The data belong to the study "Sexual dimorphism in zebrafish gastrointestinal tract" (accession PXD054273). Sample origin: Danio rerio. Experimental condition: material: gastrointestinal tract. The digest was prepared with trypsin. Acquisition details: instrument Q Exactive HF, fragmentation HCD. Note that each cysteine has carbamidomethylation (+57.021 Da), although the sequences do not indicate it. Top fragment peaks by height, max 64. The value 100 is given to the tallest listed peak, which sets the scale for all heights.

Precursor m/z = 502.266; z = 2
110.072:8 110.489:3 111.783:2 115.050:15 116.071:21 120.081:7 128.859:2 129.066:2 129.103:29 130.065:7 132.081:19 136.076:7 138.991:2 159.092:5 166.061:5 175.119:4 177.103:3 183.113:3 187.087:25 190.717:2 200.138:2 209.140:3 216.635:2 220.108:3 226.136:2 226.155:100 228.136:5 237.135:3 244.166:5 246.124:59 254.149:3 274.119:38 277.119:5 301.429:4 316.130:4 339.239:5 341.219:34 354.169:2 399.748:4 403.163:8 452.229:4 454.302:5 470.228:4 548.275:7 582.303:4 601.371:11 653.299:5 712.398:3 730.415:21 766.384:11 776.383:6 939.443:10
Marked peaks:
116.071 → y1 +P
244.166 → y2 +K
341.219 → y3 +P
454.302 → y4 +L
601.371 → y5 +F
730.415 → y6 +E
274.119 → b2 +SW
403.163 → b3 +E
226.155 → y2-H2O
712.398 → y6-H2O
246.124 → a2
339.239 → internal-LPK
120.081 → imm F
159.092 → imm W
Suggested sequence: SWEFLPKP
Certainty: 0.99
Theoretical neutral mass: 1002.5175 Da; Share of listed intensity explained: 58%; Cleavages seen: 6 of 7; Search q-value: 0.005; From protein: Sodium-dependent phosphate transport protein 2B (slc34a2b, Q9DDS6); Residues: 570-577; Organism: Danio rerio; Neutral mass: 1002.517 Da; Residues whose order the peaks leave open: S1-W2